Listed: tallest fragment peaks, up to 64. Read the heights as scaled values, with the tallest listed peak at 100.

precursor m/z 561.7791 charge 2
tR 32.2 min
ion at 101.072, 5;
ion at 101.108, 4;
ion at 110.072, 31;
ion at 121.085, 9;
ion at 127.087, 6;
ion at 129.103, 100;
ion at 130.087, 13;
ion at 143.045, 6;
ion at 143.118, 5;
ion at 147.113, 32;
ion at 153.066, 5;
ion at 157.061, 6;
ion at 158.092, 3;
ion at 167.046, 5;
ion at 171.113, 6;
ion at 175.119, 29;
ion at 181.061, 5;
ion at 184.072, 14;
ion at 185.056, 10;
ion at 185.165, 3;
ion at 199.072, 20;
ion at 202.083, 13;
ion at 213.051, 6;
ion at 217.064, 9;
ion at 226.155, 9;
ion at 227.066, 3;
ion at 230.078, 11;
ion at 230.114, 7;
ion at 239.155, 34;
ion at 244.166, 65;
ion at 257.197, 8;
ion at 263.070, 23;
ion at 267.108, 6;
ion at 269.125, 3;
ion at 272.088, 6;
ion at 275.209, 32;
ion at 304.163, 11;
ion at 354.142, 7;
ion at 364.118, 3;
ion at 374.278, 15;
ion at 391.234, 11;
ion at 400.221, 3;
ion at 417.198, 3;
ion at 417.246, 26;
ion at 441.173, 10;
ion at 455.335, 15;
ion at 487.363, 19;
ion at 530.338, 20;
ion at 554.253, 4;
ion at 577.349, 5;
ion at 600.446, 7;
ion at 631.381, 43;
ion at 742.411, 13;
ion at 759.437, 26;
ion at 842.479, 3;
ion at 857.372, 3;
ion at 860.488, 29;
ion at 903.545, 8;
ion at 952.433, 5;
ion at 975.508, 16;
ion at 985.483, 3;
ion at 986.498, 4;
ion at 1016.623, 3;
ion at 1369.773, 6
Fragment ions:
175.119 y1 +R
304.163 y2 +E
417.246 y3 +L
631.381 y5 +TI
759.437 y6 +Q
860.488 y7 +T
975.508 y8 +D
263.070 b2 +M(+15.99)D
364.118 b3 +T
158.092 y1-NH3
400.221 y3-NH3
742.411 y6-NH3
842.479 y7-H2O
199.072 b2-CH4SO
101.072 immonium Q
Assignment: M(+15.99)DTQTILER (confidence 0.99)
Elemental formula: C45H79N13O18S; Calculated mass: 1121.5387 Da; Precursor error: +4.4 ppm; Intensity explained: 29%; Cleavages seen: 7 of 8; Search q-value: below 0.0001; Measured neutral mass: 1121.544 Da
Probable second peptide in the scan: NDSSEHIDTSIIVKK (3+, m/z 562.63): y1 147.113, b2 230.078, y2 275.209, y3 374.278, y4 487.363, y5 600.446, y12 1369.773

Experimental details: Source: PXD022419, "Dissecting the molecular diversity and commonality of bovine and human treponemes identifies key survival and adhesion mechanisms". Conditions of this sample: material: cell pellet. Proteins were cut into peptides with trypsin. The instrument in this experiment was Q Exactive.